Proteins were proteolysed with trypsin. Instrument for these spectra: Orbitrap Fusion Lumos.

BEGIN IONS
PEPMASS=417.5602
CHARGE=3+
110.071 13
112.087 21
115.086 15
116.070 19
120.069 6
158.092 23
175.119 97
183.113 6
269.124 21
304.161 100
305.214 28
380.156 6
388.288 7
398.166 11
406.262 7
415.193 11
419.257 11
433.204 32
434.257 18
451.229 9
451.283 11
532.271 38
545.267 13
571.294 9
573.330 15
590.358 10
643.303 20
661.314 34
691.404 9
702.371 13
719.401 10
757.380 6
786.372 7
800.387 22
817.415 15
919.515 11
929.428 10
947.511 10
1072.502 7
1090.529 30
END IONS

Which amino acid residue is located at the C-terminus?
The residue is arginine (R).

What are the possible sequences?
(tmtpro)-EREVEER
ID confidence: very strong

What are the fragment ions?
175.119: y1
304.161: y2
433.204: y3
532.271: y4
661.314: y5
817.415: y6
434.257: b1
590.358: b2
719.401: b3
947.511: b5
158.092: y1-NH3
415.193: y3-H2O
643.303: y5-H2O
800.387: y6-NH3
573.330: b2-NH3
702.371: b3-NH3
406.262: a1
691.404: a3
919.515: a5
112.087: Imm-R-NH3
305.214: tag ion

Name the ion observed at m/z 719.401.
The peak at m/z 719.401 comes from b3, that is, the first 3 residues (ERE), charge 1+.

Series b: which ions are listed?
b1, b2, b3 and b5.

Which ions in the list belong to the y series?
y1, y2, y3, y4, y5 and y6.

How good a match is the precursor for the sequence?
The deviation from the calculated m/z of 417.5602 is 0.0 ppm.